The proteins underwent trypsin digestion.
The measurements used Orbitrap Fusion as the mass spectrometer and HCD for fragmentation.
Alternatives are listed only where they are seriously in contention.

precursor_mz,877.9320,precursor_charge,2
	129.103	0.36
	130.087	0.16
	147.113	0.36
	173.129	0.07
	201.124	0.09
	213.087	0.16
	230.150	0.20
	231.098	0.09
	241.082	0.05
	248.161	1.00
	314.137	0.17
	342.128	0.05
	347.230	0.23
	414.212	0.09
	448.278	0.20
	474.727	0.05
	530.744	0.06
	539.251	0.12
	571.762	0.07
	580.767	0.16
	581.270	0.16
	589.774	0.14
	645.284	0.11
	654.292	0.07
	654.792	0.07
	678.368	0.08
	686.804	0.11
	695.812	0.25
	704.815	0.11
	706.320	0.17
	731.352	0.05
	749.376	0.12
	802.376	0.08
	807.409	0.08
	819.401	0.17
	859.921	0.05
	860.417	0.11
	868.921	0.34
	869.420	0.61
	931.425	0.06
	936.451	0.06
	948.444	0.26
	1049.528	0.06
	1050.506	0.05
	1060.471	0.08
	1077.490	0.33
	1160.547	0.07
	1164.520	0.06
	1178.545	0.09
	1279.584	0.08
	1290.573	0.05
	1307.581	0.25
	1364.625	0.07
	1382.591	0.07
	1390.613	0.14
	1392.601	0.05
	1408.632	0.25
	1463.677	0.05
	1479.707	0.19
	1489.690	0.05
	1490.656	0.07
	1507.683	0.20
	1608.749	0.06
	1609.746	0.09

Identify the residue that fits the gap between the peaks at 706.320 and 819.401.
A gap of 113.081 fits leucine or isoleucine (L/I), residue mass 113.084.

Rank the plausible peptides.
QERYEIEETETVTK, confident, 99%

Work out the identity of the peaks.
129.103 → y1-H2O
130.087 → y1-NH3
147.113 → y1
173.129 → int(TV-CO)
201.124 → int(TV)
213.087 → int(ET-H2O)
230.150 → y2-H2O
231.098 → int(ET)
241.082 → b2-NH3
248.161 → y2
347.230 → y3
414.212 → b3
448.278 → y4
474.727 → b7 2+
539.251 → b8 2+
580.767 → b9-H2O 2+
581.270 → b9-H2O 2+ isotope
589.774 → b9 2+
645.284 → b10-H2O 2+
654.292 → b10 2+
654.792 → b10 2+ isotope
678.368 → y6
695.812 → b11-H2O 2+
704.815 → b11 2+
706.320 → b5
749.376 → y12 2+
802.376 → b6-NH3
807.409 → y7
819.401 → b6
868.921 → p-H2O 2+
869.420 → p-NH3 2+
931.425 → b7-NH3
936.451 → y8
948.444 → b7
1049.528 → y9
1060.471 → b8-NH3
1077.490 → b8
1178.545 → b9
1279.584 → a10
1307.581 → b10
1390.613 → b11-H2O
1408.632 → b11
1479.707 → a12
1489.690 → b12-H2O
1490.656 → b12-NH3
1507.683 → b12
1608.749 → b13
1609.746 → y13-NH3

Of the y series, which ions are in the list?
y1, y2, y3, y4, y6, y7, y8, y9 and y12.